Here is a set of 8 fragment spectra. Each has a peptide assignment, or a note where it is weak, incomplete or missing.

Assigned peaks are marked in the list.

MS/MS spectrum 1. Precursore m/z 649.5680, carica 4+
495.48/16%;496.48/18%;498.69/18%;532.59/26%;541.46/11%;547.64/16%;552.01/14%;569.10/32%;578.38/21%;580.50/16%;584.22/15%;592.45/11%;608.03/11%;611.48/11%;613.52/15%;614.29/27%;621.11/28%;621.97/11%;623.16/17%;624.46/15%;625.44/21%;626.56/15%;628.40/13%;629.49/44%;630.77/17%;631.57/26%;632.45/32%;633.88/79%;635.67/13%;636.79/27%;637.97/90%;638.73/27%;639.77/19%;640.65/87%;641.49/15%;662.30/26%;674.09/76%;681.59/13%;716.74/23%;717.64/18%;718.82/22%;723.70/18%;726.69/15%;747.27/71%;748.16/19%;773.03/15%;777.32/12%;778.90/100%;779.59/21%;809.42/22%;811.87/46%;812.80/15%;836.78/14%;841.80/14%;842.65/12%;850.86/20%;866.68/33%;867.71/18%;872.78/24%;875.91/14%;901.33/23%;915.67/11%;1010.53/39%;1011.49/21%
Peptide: unassigned

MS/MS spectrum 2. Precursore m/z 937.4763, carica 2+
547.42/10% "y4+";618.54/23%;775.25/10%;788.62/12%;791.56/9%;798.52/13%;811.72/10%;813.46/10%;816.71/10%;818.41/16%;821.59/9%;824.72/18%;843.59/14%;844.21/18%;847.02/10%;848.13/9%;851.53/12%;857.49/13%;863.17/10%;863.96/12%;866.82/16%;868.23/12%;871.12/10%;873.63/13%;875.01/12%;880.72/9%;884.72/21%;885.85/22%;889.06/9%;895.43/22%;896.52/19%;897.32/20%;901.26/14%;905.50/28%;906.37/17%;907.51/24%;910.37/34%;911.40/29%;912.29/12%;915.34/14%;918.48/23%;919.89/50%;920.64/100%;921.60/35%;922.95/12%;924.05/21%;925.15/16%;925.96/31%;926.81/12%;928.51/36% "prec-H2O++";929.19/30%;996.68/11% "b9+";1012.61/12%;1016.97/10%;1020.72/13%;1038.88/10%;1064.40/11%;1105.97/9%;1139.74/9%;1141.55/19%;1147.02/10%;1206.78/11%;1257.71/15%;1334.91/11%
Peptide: NLQLAQTNLM(ox)IAQDER
How sure: 0.60
Alternative assignments: none

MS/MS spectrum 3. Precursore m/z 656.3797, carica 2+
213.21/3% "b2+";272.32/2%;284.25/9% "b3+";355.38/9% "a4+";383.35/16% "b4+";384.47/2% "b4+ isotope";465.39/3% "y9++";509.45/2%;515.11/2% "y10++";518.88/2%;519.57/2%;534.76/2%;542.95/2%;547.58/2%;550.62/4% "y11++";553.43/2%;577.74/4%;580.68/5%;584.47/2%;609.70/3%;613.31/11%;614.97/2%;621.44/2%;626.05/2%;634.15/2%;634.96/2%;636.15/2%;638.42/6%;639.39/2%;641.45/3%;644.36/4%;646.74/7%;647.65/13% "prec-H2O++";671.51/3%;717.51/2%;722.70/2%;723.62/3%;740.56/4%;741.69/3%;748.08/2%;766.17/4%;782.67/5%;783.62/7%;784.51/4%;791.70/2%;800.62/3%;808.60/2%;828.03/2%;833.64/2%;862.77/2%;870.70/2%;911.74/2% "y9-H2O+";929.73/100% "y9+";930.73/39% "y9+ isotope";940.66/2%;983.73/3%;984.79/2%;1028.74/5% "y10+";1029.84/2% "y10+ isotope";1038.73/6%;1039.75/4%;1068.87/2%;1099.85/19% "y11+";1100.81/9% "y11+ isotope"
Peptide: VIAVPATIDGDLK
How sure: 0.35
Alternative assignments: none

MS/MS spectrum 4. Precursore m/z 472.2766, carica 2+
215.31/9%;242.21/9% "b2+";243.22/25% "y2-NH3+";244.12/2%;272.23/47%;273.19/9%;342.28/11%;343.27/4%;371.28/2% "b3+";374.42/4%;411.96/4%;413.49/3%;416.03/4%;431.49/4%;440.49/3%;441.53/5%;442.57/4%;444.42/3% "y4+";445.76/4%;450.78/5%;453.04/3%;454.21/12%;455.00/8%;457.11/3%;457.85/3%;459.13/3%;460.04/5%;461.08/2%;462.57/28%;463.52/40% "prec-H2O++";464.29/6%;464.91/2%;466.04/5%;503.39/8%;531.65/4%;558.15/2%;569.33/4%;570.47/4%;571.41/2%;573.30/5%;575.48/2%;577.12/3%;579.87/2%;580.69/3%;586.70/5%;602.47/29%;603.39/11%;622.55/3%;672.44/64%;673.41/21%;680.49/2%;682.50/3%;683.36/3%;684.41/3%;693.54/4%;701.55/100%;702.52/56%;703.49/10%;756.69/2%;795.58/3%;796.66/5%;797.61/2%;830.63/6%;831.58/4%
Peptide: QLEEALIK
How sure: 0.55
Alternative assignments: LEQNKRR (0.05)
Another sequence also explains some of the peaks.

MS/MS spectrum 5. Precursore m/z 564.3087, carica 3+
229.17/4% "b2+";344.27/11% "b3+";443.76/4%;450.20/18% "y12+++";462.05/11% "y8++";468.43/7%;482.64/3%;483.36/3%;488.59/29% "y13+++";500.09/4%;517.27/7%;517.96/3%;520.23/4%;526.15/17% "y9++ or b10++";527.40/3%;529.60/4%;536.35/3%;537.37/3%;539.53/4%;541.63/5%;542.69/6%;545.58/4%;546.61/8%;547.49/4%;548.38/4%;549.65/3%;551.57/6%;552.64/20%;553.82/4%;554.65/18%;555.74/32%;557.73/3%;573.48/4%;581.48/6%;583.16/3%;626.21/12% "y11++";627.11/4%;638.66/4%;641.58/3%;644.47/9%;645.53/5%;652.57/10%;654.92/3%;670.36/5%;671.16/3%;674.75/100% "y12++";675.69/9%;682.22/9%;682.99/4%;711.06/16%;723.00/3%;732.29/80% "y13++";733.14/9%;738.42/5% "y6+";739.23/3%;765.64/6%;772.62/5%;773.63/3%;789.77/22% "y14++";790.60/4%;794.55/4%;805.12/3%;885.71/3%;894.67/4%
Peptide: LDDPSIQPSPLKPQR
How sure: 0.30
Alternative assignments: none

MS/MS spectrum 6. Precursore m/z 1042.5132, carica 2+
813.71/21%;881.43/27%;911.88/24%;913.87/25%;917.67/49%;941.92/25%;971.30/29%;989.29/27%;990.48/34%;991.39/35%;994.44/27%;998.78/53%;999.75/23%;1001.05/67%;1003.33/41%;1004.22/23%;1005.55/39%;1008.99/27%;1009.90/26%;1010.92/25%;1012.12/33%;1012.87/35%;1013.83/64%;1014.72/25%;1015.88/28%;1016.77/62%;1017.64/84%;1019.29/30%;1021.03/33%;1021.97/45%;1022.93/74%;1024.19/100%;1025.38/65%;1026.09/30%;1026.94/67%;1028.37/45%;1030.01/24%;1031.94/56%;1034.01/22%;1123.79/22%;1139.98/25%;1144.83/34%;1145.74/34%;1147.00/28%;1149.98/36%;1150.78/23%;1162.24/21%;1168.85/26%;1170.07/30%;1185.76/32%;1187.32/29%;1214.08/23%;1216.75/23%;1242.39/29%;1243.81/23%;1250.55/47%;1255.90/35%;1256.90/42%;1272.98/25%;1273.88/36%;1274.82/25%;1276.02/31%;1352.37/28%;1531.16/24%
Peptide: no reliable match

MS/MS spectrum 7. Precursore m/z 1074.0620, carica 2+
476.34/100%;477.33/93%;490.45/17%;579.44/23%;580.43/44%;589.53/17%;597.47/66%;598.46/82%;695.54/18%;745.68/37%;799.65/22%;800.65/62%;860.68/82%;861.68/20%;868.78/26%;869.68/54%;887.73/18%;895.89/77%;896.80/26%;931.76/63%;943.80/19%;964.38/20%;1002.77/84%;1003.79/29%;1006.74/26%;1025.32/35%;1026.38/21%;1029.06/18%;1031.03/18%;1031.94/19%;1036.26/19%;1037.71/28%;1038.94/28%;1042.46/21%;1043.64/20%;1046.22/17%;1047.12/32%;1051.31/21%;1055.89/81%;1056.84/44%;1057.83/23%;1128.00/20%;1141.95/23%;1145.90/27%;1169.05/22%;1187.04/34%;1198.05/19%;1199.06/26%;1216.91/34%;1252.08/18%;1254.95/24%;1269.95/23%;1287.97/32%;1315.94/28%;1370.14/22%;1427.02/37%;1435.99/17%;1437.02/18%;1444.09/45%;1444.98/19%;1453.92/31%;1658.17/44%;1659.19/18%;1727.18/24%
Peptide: no peptide assigned

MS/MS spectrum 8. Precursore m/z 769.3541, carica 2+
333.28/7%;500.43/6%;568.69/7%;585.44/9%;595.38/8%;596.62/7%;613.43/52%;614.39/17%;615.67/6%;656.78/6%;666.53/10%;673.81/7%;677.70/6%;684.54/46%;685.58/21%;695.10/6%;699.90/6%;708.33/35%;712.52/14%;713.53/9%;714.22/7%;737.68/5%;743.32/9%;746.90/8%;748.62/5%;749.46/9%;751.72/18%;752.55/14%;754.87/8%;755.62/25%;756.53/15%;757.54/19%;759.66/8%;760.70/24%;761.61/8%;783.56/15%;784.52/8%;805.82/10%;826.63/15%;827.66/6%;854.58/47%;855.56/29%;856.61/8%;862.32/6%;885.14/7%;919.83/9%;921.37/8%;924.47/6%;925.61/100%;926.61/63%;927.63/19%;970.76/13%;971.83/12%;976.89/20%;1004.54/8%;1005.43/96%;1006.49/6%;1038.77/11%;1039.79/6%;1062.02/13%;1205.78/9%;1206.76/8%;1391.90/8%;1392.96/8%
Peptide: no reliable match

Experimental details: organism=Selaginella moellendorffii. Native extract in Tris/NaCl/NP40 buffer; SEC or triple-column ion exchange (PolyWax, PolyWax, PolyCAT) HPLC fractionation; SP3 or ultrafiltration buffer exchange, reduction/alkylation, trypsin digest, C18 desalting; 75 min data-dependent LC-MS/MS on Orbitrap Fusion/Lumos. The protease used was trypsin. MS/MS acquired on Orbitrap Fusion Lumos. MS2 resolution: low (0.5 m/z tolerance).